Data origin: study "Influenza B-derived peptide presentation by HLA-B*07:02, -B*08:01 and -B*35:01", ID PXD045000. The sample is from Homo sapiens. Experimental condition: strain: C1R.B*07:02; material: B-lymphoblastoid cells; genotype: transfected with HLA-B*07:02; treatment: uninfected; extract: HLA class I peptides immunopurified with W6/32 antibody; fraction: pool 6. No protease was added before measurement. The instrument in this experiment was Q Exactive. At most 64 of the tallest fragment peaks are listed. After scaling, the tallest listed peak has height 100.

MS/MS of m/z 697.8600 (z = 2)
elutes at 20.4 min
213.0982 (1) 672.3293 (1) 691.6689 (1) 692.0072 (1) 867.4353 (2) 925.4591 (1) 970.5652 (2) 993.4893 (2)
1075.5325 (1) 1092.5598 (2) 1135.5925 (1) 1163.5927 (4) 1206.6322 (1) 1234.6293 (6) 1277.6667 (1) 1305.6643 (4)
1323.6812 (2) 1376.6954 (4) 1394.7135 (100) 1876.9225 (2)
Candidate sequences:
* RPRGEAAEGPAAAAA - more likely than not
* ERREPGPAAAGAAAA - less likely
Different peptides fit this precursor.
Measured neutral mass: 1393.705 Da
Assignments under the best match: p (1394.7135), b13 (1234.6293), b14 (1305.6643), b12 (1163.5927), b8 (867.4353), b11 (1092.5598), a13 (1206.6322), a14 (1277.6667), b11-NH3 (1075.5325), a12 (1135.5925)